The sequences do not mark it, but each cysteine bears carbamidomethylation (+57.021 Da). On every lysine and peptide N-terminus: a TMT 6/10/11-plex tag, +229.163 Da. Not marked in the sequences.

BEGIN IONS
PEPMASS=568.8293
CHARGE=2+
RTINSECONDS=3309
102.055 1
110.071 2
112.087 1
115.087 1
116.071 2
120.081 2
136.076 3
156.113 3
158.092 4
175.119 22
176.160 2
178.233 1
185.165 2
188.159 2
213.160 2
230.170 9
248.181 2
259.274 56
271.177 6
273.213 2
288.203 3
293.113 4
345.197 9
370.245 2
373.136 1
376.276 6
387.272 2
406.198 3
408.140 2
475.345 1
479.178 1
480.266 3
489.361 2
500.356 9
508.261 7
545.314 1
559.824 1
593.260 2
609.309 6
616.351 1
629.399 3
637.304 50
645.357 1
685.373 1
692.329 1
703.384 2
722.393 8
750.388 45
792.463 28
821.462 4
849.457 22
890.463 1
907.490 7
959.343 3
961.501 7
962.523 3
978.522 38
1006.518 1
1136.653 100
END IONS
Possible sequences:
#1 DYEIVLR (prob. 99%)
Mods: only the fixed ones; Elemental formula: C49[13C]4H86N11[15N]O15; Calculated mass: 1135.6440 Da; Share of listed intensity explained: 70%; Bond coverage: 6 of 6; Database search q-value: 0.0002; Observed mass: 1135.644 Da; Stretches of unproven order: none
Annotated peaks:
E immonium: 102.055
R-NH3 immonium: 112.087
Y immonium: 136.076
y1-NH3+: 158.092
y1+: 175.119
internal IV-CO: 185.165
internal IV: 213.160
tag ion: 230.170
y2-NH3+: 271.177
y2+: 288.203
internal YE: 293.113
b1+: 345.197
y3-NH3+: 370.245
y3+: 387.272
internal YEI: 406.198
a2+: 480.266
y4+: 500.356
b2+: 508.261
prec-H2O++: 559.824
a3+: 609.309
y5+: 629.399
b3+: 637.304
a4+: 722.393
b4+: 750.388
y6+: 792.463
a5+: 821.462
b5+: 849.457
prec+: 1136.653

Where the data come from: organism=Bacillus subtilis PY79. The protease here was trypsin. The data come from Orbitrap Fusion.